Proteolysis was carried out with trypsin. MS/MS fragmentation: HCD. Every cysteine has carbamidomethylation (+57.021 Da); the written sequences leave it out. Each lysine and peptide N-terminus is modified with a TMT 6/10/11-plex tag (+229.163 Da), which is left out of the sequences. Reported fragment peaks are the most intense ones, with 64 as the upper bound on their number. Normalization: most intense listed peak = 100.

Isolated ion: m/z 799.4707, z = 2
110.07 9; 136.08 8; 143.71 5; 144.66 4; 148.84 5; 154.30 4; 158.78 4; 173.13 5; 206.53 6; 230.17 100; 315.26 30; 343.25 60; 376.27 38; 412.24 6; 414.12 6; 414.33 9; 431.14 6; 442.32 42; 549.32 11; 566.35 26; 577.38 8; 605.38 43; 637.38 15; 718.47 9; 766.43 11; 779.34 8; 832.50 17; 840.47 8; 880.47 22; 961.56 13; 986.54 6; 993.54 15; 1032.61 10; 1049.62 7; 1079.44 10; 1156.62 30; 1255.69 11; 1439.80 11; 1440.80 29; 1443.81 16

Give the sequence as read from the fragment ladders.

The precursor m/z of 799.4707 at charge 2+ translates to a neutral mass of 1596.927 Da.

y ions, from the C-terminus, starting at water plus a proton (19.018):
y1 376.27: +357.25 = K(+229.16)
y2 566.35: +190.08 = W(+3.99)
y3 637.38: +71.03 = A
y4 766.43: +129.05 = E
y5 880.47: +114.04 = N
y7 1156.62: +276.15 = a gap, perhaps L/I + Y
y8 1255.69: +99.07 = V
Taking the last y ion from MH+ leaves 342.24 = L/I with the terminal +229.16

b series, N-terminal end first, starting from the mass of a proton (1.007):
b1 343.25: +342.24 = L/I with the terminal +229.16
b2 442.32: +99.07 = V
b3 605.38: +163.06 = Y
b4 718.47: +113.09 = L/I
b6 961.56: +243.09 = a gap, perhaps D + Q, or E + N, or G + W
Between the last b ion and the whole peptide (MH+ - H2O): 618.36 = an unassigned stretch

Peptide: LVYLNEAW[Trp->Kynurenin]K | calculated mass: 1596.928 Da. The masses do not tell L from I, so that choice is not read from the ladders.

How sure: strong
Peak annotations: 136.08 is imm. Y | 230.17 is tag ion | 315.26 is a1 | 343.25 is b1 | 376.27 is y1 | 414.33 is a2 | 442.32 is b2 | 549.32 is y2-NH3 | 566.35 is y2 | 605.38 is b3 | 637.38 is y3 | 718.47 is b4 | 766.43 is y4 | 880.47 is y5 | 961.56 is b6 | 1156.62 is y7 | 1255.69 is y8